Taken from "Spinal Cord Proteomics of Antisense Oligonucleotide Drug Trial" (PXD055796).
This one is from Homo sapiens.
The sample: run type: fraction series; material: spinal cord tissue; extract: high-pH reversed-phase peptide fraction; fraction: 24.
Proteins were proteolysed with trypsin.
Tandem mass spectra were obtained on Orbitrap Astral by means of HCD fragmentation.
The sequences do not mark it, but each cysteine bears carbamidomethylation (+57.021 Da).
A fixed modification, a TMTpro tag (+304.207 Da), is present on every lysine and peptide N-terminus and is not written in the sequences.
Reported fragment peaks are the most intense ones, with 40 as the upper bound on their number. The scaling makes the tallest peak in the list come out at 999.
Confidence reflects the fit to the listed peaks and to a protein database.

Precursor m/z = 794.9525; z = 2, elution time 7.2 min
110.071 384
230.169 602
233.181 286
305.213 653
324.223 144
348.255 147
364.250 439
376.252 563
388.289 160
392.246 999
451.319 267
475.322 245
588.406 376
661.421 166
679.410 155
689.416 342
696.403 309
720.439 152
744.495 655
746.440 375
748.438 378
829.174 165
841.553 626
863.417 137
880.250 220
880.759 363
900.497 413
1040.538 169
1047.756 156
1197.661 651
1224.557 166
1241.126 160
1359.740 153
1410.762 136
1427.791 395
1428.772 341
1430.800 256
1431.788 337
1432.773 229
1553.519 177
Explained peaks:
451.319 → y1
696.403 → y3
900.497 → y5
1197.661 → y8
392.246 → b1
689.416 → b4
746.440 → b5
364.250 → a1
661.421 → a4
305.213 → cleaved tag
Rank 1: SPSIGFMNK (prob. 0.99)
Modifications: only the fixed ones
Molecular formula: C59[13C]14H119N13[15N]4O19S
Theoretical neutral mass: 1587.8940 Da
Precursor mass error: -2.2 ppm
Share of listed intensity explained: 35%
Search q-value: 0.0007
From protein: Ubiquitin-conjugating enzyme E2 H (UBE2H, P62256)
Organism: Homo sapiens
Measured neutral mass: 1587.890 Da
Order not shown by the fragments: P2-I4, M7-N8